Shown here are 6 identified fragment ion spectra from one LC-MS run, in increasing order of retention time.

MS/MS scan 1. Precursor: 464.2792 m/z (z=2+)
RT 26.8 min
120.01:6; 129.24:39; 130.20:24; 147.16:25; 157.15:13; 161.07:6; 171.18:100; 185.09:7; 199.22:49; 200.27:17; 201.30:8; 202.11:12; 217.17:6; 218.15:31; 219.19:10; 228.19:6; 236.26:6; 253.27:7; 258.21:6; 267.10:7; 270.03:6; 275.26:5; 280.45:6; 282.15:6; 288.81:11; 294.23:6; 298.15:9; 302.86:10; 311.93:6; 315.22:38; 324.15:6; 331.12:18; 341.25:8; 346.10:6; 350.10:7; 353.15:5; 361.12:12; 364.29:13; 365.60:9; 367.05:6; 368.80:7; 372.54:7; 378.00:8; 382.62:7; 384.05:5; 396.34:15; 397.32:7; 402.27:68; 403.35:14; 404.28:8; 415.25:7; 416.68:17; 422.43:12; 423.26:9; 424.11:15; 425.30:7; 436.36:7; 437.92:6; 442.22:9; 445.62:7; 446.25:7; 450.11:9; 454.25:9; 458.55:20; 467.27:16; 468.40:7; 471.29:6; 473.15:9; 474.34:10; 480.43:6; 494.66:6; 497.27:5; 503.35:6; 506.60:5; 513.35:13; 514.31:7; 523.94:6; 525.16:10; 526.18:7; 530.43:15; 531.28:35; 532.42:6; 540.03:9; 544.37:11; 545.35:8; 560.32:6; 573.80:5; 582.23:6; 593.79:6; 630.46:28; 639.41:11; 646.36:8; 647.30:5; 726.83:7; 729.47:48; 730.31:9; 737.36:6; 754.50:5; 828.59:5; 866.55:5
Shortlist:
#1 VVVVESPAK (99%)
Modifications: none
Molecular formula: C42H74N10O13
Theoretical neutral mass: 926.5437 Da
Precursor mass error: +0.2 ppm
Cleavages seen: 8 of 8
Protein's organism: Methylorubrum extorquens
What each peak is:
m/z 147.16: y(1)
m/z 218.15: y(2)
m/z 315.22: y(3)
m/z 402.27: y(4)
m/z 531.28: y(5)
m/z 630.46: y(6)
m/z 729.47: y(7)
m/z 828.59: y(8)
m/z 199.22: b(2)
m/z 298.15: b(3)
m/z 397.32: b(4)
m/z 129.24: y(1)-H2O
m/z 513.35: y(5)-H2O
m/z 171.18: a(2)
m/z 403.35: y(4) isotope
m/z 532.42: y(5) isotope
m/z 730.31: y(7) isotope

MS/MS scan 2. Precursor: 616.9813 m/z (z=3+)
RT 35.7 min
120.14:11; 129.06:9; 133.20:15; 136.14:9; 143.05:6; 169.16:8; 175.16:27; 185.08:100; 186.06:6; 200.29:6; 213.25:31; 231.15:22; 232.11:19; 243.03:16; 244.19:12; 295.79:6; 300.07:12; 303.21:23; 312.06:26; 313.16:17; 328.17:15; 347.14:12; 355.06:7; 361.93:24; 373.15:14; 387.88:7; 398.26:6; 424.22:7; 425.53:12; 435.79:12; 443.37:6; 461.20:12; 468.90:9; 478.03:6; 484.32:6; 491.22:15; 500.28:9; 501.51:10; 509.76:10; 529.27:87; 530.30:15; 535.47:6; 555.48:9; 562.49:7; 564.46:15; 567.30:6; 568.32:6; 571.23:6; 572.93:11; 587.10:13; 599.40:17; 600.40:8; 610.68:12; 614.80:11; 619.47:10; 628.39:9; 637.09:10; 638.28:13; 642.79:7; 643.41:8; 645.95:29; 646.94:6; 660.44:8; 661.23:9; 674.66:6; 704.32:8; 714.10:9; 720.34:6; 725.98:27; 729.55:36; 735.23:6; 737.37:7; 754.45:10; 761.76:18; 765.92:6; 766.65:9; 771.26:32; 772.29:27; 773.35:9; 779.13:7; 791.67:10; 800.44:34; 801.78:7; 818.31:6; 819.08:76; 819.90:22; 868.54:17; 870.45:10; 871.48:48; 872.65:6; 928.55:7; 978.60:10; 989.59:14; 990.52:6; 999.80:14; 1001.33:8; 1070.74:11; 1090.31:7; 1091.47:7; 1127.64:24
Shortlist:
#1 IVDAC[Carbamidomethyl]YGAQAATVPEKR (99%)
Modifications: carbamidomethylation on C5
Molecular formula: C79H129N23O26S
Theoretical neutral mass: 1847.9200 Da
Precursor mass error: +1.1 ppm
Cleavages seen: 15 of 16
What each peak is:
m/z 175.16: y(1)
m/z 303.21: y(2)
m/z 529.27: y(4)
m/z 628.39: y(5)
m/z 729.55: y(6)
m/z 800.44: y(7)
m/z 871.48: y(8)
m/z 500.28: y(9)^2
m/z 1070.74: y(10)
m/z 1127.64: y(11)
m/z 564.46: y(11)^2
m/z 645.95: y(12)^2
m/z 725.98: y(13)^2
m/z 819.08: y(15)^2
m/z 868.54: y(16)^2
m/z 213.25: b(2)
m/z 328.17: b(3)
m/z 704.32: b(6)-H2O
m/z 185.08: a(2)
m/z 136.14: Imm-Y
m/z 530.30: y(4) isotope
m/z 872.65: y(8) isotope

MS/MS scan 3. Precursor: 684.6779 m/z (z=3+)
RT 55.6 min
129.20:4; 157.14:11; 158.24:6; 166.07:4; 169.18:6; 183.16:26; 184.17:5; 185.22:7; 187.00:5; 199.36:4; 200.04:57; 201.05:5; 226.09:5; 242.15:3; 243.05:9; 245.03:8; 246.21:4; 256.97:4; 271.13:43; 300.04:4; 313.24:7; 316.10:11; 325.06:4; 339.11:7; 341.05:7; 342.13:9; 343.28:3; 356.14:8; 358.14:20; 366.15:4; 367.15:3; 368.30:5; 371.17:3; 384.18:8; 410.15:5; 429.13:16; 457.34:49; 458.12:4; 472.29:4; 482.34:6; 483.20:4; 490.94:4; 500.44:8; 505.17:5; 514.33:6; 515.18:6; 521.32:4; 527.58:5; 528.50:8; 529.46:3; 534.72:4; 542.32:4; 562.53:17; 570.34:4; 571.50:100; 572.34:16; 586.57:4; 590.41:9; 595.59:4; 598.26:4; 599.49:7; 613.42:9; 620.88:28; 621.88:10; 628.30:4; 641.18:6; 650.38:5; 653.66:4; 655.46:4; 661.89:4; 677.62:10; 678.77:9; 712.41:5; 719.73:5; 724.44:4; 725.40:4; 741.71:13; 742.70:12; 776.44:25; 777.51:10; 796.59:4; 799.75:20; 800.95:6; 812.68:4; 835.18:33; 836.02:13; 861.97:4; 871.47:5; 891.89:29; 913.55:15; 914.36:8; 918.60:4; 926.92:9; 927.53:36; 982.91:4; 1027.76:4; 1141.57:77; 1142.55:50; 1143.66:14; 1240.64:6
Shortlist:
#1 AQALADELVPMHGEGSVTAR (99%)
Modifications: none
Molecular formula: C86H142N26O30S
Theoretical neutral mass: 2051.0106 Da
Precursor mass error: +0.6 ppm
Cleavages seen: 11 of 19
What each peak is:
m/z 590.41: y(6)
m/z 776.44: y(8)
m/z 913.55: y(9)
m/z 457.34: y(9)^2
m/z 1141.57: y(11)
m/z 571.50: y(11)^2
m/z 1240.64: y(12)
m/z 620.88: y(12)^2
m/z 677.62: y(13)^2
m/z 741.71: y(14)^2
m/z 799.75: y(15)^2
m/z 835.18: y(16)^2
m/z 891.89: y(17)^2
m/z 926.92: y(18)^2
m/z 200.04: b(2)
m/z 271.13: b(3)
m/z 384.18: b(4)
m/z 157.14: y(1)-H2O
m/z 562.53: y(11)-H2O^2
m/z 183.16: b(2)-NH3
m/z 777.51: y(8) isotope
m/z 914.36: y(9) isotope
m/z 1142.55: y(11) isotope

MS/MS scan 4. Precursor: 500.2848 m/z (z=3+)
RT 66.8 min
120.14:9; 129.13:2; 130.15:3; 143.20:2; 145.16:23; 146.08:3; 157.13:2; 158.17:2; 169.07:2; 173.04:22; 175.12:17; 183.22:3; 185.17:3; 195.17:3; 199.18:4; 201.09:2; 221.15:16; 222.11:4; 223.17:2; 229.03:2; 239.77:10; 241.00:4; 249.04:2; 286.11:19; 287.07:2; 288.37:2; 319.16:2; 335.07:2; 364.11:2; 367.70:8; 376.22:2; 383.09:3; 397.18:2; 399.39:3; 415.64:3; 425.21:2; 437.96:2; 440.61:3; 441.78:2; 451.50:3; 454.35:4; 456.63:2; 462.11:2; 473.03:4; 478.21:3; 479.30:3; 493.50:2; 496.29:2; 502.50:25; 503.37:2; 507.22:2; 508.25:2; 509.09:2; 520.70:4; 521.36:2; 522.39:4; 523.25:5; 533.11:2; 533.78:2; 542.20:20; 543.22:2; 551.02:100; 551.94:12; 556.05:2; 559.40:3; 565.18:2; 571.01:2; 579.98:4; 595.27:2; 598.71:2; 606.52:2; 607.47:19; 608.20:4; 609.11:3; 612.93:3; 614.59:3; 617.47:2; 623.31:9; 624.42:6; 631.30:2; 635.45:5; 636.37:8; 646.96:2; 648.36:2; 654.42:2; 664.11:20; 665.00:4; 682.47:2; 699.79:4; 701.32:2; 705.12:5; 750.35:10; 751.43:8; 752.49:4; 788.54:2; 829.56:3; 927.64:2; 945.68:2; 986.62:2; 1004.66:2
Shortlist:
#1 TALLPPALEDFRR (99%)
Modifications: none
Molecular formula: C68H111N19O19
Theoretical neutral mass: 1497.8304 Da
Precursor mass error: +1.5 ppm
Cleavages seen: 6 of 12
Protein's organism: Methylorubrum extorquens
What each peak is:
m/z 175.12: y(1)
m/z 239.77: y(3)^2
m/z 551.02: y(9)^2
m/z 607.47: y(10)^2
m/z 664.11: y(11)^2
m/z 173.04: b(2)
m/z 286.11: b(3)
m/z 496.29: b(5)
m/z 145.16: a(2)
m/z 502.50: y(8)^2 or b(10)-H2O^2
m/z 542.20: y(9)-NH3^2 or y(9)-H2O^2
m/z 120.14: Imm-F

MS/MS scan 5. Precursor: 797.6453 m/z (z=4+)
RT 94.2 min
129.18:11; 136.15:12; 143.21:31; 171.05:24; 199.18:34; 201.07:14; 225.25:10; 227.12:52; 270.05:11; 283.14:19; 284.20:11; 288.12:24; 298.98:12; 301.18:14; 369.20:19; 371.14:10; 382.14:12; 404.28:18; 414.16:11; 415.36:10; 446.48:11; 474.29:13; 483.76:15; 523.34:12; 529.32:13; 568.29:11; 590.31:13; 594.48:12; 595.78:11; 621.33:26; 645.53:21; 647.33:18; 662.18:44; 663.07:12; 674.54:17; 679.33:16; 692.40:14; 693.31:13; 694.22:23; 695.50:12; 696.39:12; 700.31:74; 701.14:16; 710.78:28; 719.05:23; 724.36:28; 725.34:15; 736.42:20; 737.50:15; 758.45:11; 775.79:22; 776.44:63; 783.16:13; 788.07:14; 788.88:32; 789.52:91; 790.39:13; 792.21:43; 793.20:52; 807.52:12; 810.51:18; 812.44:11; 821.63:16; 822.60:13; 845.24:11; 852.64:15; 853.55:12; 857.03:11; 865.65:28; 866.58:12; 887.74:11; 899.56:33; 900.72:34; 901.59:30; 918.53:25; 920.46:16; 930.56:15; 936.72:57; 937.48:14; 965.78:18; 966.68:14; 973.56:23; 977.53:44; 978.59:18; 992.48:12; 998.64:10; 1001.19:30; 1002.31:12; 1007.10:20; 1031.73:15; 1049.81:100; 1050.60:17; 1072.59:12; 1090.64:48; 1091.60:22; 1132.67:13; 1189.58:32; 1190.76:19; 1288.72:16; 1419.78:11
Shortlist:
#1 GLVEGKYDDLPEAAFYMVGTIEDAQEKAK (99%)
Modifications: none
Molecular formula: C142H219N33O48S
Theoretical neutral mass: 3186.5431 Da
Precursor mass error: +2.8 ppm
Cleavages seen: 16 of 28
Protein's organism: Methylorubrum extorquens
What each peak is:
m/z 674.54: y(6)
m/z 789.52: y(7)
m/z 918.53: y(8)
m/z 1031.73: y(9)
m/z 1132.67: y(10)
m/z 1189.58: y(11)
m/z 1288.72: y(12)
m/z 1419.78: y(13)
m/z 792.21: y(14)^2
m/z 865.65: y(15)^2
m/z 900.72: y(16)^2
m/z 936.72: y(17)^2
m/z 1001.19: y(18)^2
m/z 1049.81: y(19)^2
m/z 700.31: y(19)^3
m/z 776.44: y(21)^3
m/z 977.53: b(9)
m/z 1090.64: b(10)
m/z 594.48: b(11)^2
m/z 129.18: y(1)-H2O
m/z 1072.59: b(10)-H2O
m/z 143.21: a(2)
m/z 793.20: precursor-H2O^4
m/z 136.15: Imm-Y
m/z 790.39: y(7) isotope
m/z 978.59: b(9) isotope
m/z 1091.60: b(10) isotope
m/z 1190.76: y(11) isotope

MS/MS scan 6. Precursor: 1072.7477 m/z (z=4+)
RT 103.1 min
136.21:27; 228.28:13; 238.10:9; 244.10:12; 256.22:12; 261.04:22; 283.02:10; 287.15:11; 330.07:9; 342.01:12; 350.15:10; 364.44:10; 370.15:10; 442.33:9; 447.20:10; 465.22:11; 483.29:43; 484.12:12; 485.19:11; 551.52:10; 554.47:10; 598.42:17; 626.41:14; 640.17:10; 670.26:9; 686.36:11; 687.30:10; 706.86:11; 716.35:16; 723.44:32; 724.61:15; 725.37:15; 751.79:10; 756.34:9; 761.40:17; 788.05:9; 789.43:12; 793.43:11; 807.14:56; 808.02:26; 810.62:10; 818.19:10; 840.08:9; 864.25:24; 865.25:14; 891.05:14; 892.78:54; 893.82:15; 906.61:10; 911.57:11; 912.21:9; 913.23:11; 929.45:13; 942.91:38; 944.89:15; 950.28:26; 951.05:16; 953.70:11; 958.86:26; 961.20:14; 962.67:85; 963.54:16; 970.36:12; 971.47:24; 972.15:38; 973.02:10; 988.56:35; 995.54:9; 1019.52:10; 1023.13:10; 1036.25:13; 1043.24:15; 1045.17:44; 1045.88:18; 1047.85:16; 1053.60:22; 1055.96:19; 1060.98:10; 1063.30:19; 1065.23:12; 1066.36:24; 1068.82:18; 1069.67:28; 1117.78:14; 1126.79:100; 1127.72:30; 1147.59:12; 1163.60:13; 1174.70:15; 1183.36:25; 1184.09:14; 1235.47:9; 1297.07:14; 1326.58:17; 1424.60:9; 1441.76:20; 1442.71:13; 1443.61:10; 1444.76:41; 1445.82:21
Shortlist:
#1 IGGGTNWGWYAYDPGTNLIYFGTGNPAPWNETMRPGDNK (99%)
Modifications: none
Molecular formula: C195H271N51O58S
Theoretical neutral mass: 4286.9545 Da
Precursor mass error: +1.7 ppm
Cleavages seen: 13 of 38
What each peak is:
m/z 261.04: y(2)
m/z 1444.76: y(12)
m/z 807.14: y(14)^2
m/z 942.91: y(17)^2
m/z 1045.17: y(19)^2
m/z 1126.79: y(20)^2
m/z 1183.36: y(21)^2
m/z 1297.07: y(23)^2
m/z 988.56: y(27)^3
m/z 228.28: b(3)
m/z 929.45: b(9)
m/z 1163.60: b(11)
m/z 1326.58: b(12)
m/z 1441.76: b(13)
m/z 962.67: b(18)^2
m/z 483.29: b(6)-NH3
m/z 725.37: b(8)-H2O
m/z 686.36: y(6) or b(7)
m/z 892.78: y(16)^2 or y(24)-H2O^3
m/z 1424.60: y(26)^2 or b(13)-NH3
m/z 136.21: Imm-Y
m/z 484.12: b(6)-NH3 isotope
m/z 1442.71: b(13) isotope
m/z 1445.82: y(12) isotope

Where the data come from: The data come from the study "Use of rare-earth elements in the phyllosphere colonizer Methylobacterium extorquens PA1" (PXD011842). Species of origin: Methylorubrum extorquens PA1. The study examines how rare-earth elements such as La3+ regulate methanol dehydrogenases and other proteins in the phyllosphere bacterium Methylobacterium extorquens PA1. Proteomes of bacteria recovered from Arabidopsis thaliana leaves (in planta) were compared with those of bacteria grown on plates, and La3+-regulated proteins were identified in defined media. Recorded for this sample: strain: PA1; material: bacterial cells. The proteins underwent trypsin digestion. Setup: Orbitrap Fusion, HCD. MS2 resolution: low (0.5 m/z tolerance).